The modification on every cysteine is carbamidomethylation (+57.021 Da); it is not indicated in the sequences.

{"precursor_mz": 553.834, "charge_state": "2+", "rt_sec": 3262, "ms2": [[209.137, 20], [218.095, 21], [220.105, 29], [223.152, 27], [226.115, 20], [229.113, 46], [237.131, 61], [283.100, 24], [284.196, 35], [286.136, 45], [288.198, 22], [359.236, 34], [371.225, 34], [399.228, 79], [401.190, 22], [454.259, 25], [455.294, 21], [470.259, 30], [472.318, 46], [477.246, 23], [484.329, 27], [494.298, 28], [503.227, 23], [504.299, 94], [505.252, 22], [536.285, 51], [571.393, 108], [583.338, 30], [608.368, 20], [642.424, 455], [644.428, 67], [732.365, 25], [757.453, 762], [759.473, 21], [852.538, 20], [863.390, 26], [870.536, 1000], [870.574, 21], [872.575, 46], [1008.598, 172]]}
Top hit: VHIDAVLALR
Conf.: firm
Mods: none; Elemental formula: C50H87N15O13; Monoisotopic mass: 1105.6608 Da; Share of listed intensity explained: 75%
Peaks accounted for: 288.20 y2, 359.24 y3, 472.32 y4, 571.39 y5, 642.42 y6, 757.45 y7, 870.54 y8, 504.30 y9^2, 237.13 b2, 536.29 b5, 455.29 y4-NH3, 852.54 y8-H2O, 209.14 a2, 284.20 internal-AVL, 286.14 internal-DAV

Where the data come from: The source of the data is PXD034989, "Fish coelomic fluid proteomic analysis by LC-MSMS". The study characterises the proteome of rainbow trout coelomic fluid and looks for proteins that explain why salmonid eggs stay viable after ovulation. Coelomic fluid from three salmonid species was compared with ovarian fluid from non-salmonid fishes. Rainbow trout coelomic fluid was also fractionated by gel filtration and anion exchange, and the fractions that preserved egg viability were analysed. Proteins were digested with trypsin. Which instrument? timsTOF Pro.